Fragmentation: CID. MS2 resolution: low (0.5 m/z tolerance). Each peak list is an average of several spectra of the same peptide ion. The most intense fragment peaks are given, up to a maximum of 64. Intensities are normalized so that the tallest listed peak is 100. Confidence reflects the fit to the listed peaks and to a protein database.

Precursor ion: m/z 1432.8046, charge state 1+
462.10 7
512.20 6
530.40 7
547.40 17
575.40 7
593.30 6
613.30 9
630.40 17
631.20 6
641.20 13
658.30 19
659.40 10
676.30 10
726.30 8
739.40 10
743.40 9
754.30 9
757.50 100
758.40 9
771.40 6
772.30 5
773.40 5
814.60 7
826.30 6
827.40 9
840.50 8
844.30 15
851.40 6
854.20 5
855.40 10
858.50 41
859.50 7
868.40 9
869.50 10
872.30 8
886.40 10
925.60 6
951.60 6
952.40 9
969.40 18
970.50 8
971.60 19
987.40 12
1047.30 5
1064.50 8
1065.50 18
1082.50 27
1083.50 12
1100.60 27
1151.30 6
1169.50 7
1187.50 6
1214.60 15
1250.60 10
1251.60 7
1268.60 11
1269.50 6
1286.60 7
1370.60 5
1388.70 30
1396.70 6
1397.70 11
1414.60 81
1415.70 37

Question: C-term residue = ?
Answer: K = lysine.

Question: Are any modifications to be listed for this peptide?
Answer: Nope.

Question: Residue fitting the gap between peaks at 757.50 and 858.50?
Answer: A residue mass of 101.05, that of threonine (T), matches the observed gap of 101.00.

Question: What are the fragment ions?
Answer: 547.40 = y5, 757.50 = y7 +PI, 858.50 = y8 +T, 971.60 = y9 +I, 1214.60 = y11 +NE, 676.30 = b6, 886.40 = b8 +PI, 987.40 = b9 +T, 739.40 = y7-H2O, 658.30 = b6-H2O, 868.40 = b8-H2O, 969.40 = b9-H2O, 1082.50 = b10-H2O, 1268.60 = b12-H2O, 1100.60 = b10 or y10, 659.40 = b6-H2O isotope, 758.40 = y7 isotope, 859.50 = y8 isotope, 970.50 = b9-H2O isotope, 1083.50 = b10-H2O isotope, 1269.50 = b12-H2O isotope

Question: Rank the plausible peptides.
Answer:
#1 FANEITPITISVK (confidence 95%)

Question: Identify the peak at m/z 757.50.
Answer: The peak at m/z 757.50 comes from y7, that is, the last 7 residues (PITISVK), charge 1+.